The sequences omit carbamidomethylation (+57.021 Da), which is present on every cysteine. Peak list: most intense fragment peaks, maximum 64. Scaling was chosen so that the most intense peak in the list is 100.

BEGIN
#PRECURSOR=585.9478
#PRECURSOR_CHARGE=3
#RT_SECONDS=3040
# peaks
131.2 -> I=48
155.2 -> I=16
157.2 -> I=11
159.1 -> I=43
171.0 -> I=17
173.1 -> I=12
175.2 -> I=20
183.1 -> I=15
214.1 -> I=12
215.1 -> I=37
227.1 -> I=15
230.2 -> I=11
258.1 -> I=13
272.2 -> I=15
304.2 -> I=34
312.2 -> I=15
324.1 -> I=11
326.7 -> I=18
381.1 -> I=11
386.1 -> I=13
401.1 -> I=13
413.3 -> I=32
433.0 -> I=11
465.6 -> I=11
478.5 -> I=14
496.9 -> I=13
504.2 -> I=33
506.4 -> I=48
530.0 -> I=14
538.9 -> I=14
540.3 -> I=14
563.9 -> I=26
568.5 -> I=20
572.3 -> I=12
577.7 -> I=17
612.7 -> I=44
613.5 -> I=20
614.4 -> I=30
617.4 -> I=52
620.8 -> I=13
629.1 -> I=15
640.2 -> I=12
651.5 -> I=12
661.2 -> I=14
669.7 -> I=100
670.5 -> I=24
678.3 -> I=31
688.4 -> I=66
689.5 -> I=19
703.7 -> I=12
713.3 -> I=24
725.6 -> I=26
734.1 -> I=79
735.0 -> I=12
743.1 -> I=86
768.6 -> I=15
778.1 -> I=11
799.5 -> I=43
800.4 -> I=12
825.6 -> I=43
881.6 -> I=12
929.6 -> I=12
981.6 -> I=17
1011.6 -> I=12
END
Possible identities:
1. SAIEQTDWHAIAEER (confidence 0.99)
PTMs: none; Elemental formula: C75H114N22O27; Mass error: -0.5 ppm; Backbone bonds with an ion: 12 of 14; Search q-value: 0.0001; Precursor neutral mass: 1754.822 Da
Peak annotations:
mz,ion
743.1,y12^2
688.4,y6
617.4,y5
131.2,a2
506.4,y8^2
825.6,y7
799.5,y13^2
304.2,y2
504.2,y4
413.3,y7^2
678.3,y11^2
614.4,y10^2
563.9,y9^2
175.2,y1
689.5,y6 13C
272.2,b3
1011.6,y8
157.2,y1-18

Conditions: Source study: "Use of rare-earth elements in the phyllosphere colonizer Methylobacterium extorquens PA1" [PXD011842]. The biological source of the sample is Methylorubrum extorquens PA1. Conditions of this sample: strain: PA1; material: bacterial cells; setting: in planta (Arabidopsis thaliana phyllosphere). Digested with trypsin. For these measurements the instrument was Orbitrap Fusion and fragmentation was done by HCD. The fragment scans are low resolution (about ±0.5 m/z).